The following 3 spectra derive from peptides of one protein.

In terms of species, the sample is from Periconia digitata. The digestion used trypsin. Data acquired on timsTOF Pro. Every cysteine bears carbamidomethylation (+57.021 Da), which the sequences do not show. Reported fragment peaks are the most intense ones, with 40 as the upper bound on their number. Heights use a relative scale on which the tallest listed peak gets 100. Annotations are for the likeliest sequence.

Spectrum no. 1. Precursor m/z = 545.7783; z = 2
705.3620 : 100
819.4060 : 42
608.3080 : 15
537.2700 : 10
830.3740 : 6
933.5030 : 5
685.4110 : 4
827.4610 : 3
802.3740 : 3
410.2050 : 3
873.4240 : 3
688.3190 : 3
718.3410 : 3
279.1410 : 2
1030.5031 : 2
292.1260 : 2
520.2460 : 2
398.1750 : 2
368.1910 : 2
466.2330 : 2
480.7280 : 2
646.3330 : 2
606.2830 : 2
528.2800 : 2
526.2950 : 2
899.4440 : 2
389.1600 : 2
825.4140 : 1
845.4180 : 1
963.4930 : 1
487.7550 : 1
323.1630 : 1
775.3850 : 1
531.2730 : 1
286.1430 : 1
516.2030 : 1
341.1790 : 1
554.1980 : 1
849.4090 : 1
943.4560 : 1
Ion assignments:
466.23 → y3
537.27 → y4
608.31 → y5
705.36 → y6
819.41 → y7
410.21 → y7²⁺
286.14 → y2-NH3
520.25 → y4-NH3
802.37 → y7-NH3
368.19 → b4-H2O
292.13 → int YQ
Candidate: ASINPAAYQR (confident, 99%)

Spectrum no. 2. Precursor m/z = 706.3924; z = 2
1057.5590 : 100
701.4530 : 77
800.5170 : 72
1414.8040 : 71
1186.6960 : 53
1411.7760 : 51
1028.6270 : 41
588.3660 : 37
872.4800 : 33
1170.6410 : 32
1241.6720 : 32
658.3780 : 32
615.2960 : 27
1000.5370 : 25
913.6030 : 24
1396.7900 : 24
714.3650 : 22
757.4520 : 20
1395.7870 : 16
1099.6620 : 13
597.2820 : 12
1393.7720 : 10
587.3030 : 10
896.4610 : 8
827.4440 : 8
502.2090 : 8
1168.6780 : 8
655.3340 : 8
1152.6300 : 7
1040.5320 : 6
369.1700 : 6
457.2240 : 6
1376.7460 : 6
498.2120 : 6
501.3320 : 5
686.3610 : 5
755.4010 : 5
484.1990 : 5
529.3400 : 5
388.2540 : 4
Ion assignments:
529.34 → y5
658.38 → y6
757.45 → y7
872.48 → y8
1000.54 → y9
1057.56 → y10
1170.64 → y11
1241.67 → y12
655.33 → b7
1040.53 → y10-NH3
1152.63 → y11-H2O
1411.78 → precursor
Candidate: GLAIGQDVEAVLAR (confident, 99%)

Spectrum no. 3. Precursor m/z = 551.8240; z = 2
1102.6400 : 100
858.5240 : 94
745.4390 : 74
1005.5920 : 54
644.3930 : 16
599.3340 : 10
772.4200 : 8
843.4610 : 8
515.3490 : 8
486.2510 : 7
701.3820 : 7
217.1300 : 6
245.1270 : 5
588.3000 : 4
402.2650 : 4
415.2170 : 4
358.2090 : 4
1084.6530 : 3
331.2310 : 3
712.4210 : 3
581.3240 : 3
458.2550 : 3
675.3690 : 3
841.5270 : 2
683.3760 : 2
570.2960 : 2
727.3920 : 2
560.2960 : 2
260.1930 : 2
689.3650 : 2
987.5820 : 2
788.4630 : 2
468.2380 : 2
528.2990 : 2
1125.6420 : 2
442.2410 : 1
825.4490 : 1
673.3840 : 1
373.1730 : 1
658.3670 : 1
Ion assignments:
260.19 → y2
331.23 → y3
402.27 → y4
515.35 → y5
644.39 → y6
745.44 → y7
858.52 → y8
1005.59 → y9
245.13 → b2
358.21 → b3
588.30 → b5
701.38 → b6
772.42 → b7
843.46 → b8
987.58 → y9-H2O
570.30 → b5-H2O
683.38 → b6-H2O
825.45 → b8-H2O
217.13 → a2
673.38 → a6
1102.64 → precursor
415.22 → int TELA
Candidate: PFITELAALK (confident, 99%)

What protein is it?
MICOS complex subunit MIC60 (PDIGIT_LOCUS9221, A0A9W4UI49).

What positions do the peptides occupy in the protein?
PFITELAALK (125-134), ASINPAAYQR (148-157), GLAIGQDVEAVLAR (206-219).

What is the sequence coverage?
12%, that is 34 of 279 residues.